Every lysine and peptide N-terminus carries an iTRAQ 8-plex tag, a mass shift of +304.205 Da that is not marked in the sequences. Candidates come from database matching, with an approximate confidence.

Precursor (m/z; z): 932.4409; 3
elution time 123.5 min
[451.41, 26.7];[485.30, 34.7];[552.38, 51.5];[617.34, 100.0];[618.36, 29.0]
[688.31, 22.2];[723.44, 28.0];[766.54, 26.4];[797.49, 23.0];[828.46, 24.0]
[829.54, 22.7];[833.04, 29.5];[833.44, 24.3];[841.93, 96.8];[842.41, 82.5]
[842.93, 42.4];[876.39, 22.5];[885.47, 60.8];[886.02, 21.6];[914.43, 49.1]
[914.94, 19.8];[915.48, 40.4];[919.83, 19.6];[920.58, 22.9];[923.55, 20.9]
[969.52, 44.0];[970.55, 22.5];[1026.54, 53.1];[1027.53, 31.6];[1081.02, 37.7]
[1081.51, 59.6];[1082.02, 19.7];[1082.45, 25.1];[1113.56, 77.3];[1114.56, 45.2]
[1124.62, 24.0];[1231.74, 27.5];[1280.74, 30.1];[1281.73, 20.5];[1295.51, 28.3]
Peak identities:
617.34	y5+
688.31	y6+
969.52	y9+
485.30	y9++
1026.54	y10+
1113.56	y11+
1124.62	b8+
841.93	b13++
885.47	b14++
914.43	b15++
833.04	b13-H2O++
876.39	b14-H2O++
1081.02	b19-H2O++
618.36	y5+ 13C
970.55	y9+ 13C
1027.53	y10+ 13C
1114.56	y11+ 13C
Sequence: NVMSAFGLTDDQVSGPPSAPTEDR
Chance of being right: 90%
Next best: none in contention
Calculated mass: 2794.3386 Da
Explained intensity: 52%
Bond coverage: 6 of 23
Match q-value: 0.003
Organism: Rattus norvegicus
Residues the ladder does not order: N1-L8, T9-V13, P16-S18, P20-R24

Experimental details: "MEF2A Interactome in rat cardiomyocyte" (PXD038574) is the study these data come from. Organism(s): Rattus norvegicus. Anti-Flag magnetic bead IP, acidic elution, trypsin digestion, iTRAQ 6-plex labelling, pooled, C18 desalting and high-pH reversed-phase fractionation; nano-LC C18 on Orbitrap Fusion with SPS-MS3 quantification. Sample conditions: strain: Sprague Dawley; material: primary neonatal cardiomyocytes; treatment: anti-Flag immunoprecipitation; medium: DMEM/F12 with 10% fetal bovine serum; mixed conditions: 3 Flag-MEF2A transfected and 3 non-transfected control IPs. Enzymatic digestion was performed using trypsin. Spectra from Orbitrap Fusion, fragmentation method CID. The fragment scans are low resolution (about ±0.5 m/z).